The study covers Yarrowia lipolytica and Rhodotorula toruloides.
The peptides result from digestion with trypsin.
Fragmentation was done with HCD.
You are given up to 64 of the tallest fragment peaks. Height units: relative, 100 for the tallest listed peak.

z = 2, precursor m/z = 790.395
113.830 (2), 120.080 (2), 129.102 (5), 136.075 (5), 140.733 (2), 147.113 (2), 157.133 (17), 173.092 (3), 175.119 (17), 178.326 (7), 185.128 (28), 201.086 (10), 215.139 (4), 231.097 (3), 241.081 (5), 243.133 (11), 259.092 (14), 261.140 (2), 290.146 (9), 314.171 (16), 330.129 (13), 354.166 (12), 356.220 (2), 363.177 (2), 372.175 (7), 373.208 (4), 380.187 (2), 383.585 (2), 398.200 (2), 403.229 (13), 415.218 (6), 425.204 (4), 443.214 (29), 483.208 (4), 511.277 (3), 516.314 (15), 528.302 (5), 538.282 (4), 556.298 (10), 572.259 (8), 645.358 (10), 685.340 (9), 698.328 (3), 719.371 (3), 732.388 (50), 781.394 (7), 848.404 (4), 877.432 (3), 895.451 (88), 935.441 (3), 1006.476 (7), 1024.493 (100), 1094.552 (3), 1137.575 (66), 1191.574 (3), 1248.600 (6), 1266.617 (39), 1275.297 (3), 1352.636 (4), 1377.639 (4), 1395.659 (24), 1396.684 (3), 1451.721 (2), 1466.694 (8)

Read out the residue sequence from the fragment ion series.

The precursor at m/z 790.395 with charge 2+ has a neutral mass of 1578.775 Da.

Reading from the C-terminal end, the y series starts at water plus a proton (19.018):
y1 175.119: +156.101 = R
y2 290.146: +115.027 = D
y3 403.229: +113.083 = L/I
y4 516.314: +113.085 = L/I
y5 645.358: +129.044 = E
y6 732.388: +87.030 = S
y7 895.451: +163.063 = Y
y8 1024.493: +129.042 = E
y9 1137.575: +113.082 = L/I
y10 1266.617: +129.042 = E
y11 1395.659: +129.042 = E
y12 1466.694: +71.035 = A
Whole peptide (MH+) minus the last y ion: 113.09 = L/I

b fragments, read from the N-terminus, starting with one proton (1.007):
b2 185.128: +184.121 = a gap (could be A + L/I, in either order)
b3 314.171: +129.043 = E
b4 443.214: +129.043 = E
b5 556.298: +113.084 = L/I
b6 685.340: +129.042 = E
b7 848.404: +163.064 = Y
b8 935.441: +87.037 = S

With a calculated mass of 1578.778 Da, LAEELEYSELLDR is the matched peptide. These steps cannot tell L from I.

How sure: confident
Ion assignments:
175.119	y1
290.146	y2
403.229	y3
516.314	y4
645.358	y5
732.388	y6
895.451	y7
1024.493	y8
1137.575	y9
1266.617	y10
1395.659	y11
698.328	y11(2+)
1466.694	y12
185.128	b2
314.171	b3
443.214	b4
556.298	b5
685.340	b6
848.404	b7
935.441	b8
877.432	y7-H2O
1006.476	y8-H2O
1248.600	y10-H2O
1377.639	y11-H2O
425.204	b4-H2O
538.282	b5-H2O
157.133	a2
415.218	a4
528.302	a5
781.394	precursor-H2O(2+)
173.092	internal AE-CO
201.086	internal AE
215.139	internal EL-CO
231.097	internal EE-CO
241.081	internal EE-H2O
243.133	internal EL
259.092	internal EE
330.129	internal AEE
354.166	internal EEL-H2O
356.220	internal ELL
372.175	internal EEL
136.075	Y immonium